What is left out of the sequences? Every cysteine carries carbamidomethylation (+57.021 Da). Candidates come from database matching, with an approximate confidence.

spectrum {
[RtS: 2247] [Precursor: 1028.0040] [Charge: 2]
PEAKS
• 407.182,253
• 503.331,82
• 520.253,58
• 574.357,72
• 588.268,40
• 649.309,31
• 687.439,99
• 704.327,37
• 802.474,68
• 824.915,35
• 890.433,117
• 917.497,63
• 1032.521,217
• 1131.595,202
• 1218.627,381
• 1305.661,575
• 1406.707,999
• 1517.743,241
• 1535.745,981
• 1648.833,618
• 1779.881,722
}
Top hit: FQMLETSSVDDDLADLKK [99%]
Error: +2.8 ppm | Neutral mass: 2053.993 Da | Residues whose order the peaks leave open: F1-Q2, A14-K18
Peak annotations: b3 = 407.182; b4 = 520.253; y5 = 574.357; b5 = 649.309; y6 = 687.439; y7 = 802.474; y15²⁺ = 824.915; y16²⁺ = 890.433; y8 = 917.497; y9 = 1032.521; y10 = 1131.595; y11 = 1218.627; y12 = 1305.661; y13 = 1406.707; y14-H2O = 1517.743; y14 = 1535.745; y15 = 1648.833; y16 = 1779.881

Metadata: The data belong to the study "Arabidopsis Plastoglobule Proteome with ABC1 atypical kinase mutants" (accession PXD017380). In terms of species, the sample is from Arabidopsis thaliana. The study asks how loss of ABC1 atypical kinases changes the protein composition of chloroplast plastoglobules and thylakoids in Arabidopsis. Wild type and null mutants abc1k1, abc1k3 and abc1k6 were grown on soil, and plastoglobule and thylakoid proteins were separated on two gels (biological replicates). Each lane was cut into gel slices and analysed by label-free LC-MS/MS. Sample details: strain: Col-0; time: 2.5 weeks growth; medium: soil, 16 hour photoperiod. Peptides were produced with trypsin as the protease. The spectra were recorded on Q Exactive.